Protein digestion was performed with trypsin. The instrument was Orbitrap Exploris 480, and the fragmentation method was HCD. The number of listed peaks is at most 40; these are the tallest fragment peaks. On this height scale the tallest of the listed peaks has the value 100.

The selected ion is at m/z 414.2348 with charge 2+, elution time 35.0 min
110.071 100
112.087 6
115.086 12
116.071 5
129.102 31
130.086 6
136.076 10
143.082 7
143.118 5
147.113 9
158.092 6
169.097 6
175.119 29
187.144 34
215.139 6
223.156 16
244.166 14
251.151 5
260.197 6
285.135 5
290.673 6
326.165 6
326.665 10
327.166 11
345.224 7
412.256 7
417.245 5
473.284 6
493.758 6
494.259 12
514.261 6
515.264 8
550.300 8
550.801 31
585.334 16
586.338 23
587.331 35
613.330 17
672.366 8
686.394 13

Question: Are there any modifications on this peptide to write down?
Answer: No modifications to list.

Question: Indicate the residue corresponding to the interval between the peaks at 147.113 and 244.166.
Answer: A residue mass of 97.053, that of proline (P), matches the observed gap of 97.053.

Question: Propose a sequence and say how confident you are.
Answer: TLSNPAPK 0.95

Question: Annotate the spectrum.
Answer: 147.113 is y1, 244.166 is y2, 412.256 is y4, 613.330 is y6, 215.139 is b2, 129.102 is y1-H2O, 130.086 is y1-NH3, 187.144 is a2